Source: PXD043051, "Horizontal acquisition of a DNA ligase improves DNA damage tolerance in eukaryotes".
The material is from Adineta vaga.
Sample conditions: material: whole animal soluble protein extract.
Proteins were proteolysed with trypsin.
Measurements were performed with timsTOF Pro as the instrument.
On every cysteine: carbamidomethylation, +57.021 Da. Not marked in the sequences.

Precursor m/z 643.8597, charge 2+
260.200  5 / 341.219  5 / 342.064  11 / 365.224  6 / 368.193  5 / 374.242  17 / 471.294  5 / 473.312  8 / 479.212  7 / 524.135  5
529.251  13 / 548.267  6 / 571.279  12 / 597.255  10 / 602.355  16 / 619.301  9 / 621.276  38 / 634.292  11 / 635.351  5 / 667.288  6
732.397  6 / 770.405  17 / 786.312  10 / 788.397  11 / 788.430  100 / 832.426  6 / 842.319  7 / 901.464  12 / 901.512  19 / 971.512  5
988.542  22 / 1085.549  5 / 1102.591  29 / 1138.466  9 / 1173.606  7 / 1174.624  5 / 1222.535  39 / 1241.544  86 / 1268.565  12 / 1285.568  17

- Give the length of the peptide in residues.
  The peptide is 11 residues long.

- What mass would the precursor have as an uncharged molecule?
  1285.705 Da, found by subtracting 1.00728 from the m/z and multiplying the difference by 2.

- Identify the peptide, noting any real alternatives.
    LANSIWEVNIK (99%)

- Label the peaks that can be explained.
  y6 (788.430), y9 (1102.591), y8 (988.542), y7 (901.512), y6-H2O (770.405), y3 (374.242), y5 (602.355), y4 (473.312), y10 (1173.606), parent-NH3²⁺ (635.351), y8-NH3 (971.512), y9-NH3 (1085.549), y2 (260.200), b4-H2O (368.193)